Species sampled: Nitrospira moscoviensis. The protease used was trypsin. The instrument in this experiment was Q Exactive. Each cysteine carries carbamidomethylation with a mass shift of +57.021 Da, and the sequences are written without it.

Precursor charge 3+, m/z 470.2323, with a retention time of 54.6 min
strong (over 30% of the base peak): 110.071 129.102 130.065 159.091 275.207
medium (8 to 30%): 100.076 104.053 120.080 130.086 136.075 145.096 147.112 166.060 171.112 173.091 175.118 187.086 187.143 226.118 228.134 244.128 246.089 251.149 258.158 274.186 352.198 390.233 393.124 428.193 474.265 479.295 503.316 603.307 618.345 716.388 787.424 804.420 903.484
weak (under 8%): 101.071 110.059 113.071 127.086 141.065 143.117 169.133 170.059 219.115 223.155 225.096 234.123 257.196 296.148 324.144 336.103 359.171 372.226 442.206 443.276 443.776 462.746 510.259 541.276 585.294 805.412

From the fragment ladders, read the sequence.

Precursor m/z = 470.2323, charge = 3+, neutral mass = 1407.675 Da.

y ions: C-terminus first, starting mass water plus a proton (19.018):
y1 147.112: +128.094 = K
y2 275.207: +128.095 = K
y3 390.233: +115.026 = a mass that would fit D
y4 503.316: +113.083 = L/I
y5 618.345: +115.029 = D
y6 804.420: +186.075 = W
y7 903.484: +99.064 = V
Last y -> MH+ (whole peptide): 505.20 = a stretch of undetermined residues

Beginning at a proton (1.007), read the b ions from the N-terminus:
b2 171.112: +170.105 = possibly A + V, or G + L/I (order not shown)
b3 228.134: +57.022 = G
b4 359.171: +131.037 = M

Joining the ladders at b 359.171 and y 903.484: 147.03 = M(+15.99)

Combined: [170.105]GMM(ox)VWDL[115.026]KK. These steps give only the mass of each gap. L stands for leucine or isoleucine, which have the same mass.

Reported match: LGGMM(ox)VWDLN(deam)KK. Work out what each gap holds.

170.105 = LG (calculated 170.106)
115.026 = N(deam) (calculated 115.027)
The peptide's calculated mass is 1407.689 Da.

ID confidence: 0.85
Also possible: LGGM(ox)MVWDLN(deam)KK 0.15
Marked peaks for the first candidate: 159.091 -> imm W, 129.102 -> y1-H2O, 275.207 -> y2, 104.053 -> imm M, 804.420 -> y6, 147.112 -> y1, 246.089 -> internal-GGM, 393.124 -> internal-GGMM(ox), 390.233 -> y3, 503.316 -> y4, 618.345 -> y5, 171.112 -> b2, 903.484 -> y7, 130.086 -> y1-NH3, 228.134 -> b3, 143.117 -> a2, 442.206 -> b5-CH4SO, 257.196 -> y2-H2O, 336.103 -> internal-GMM(ox), 359.171 -> b4, 541.276 -> b6-CH4SO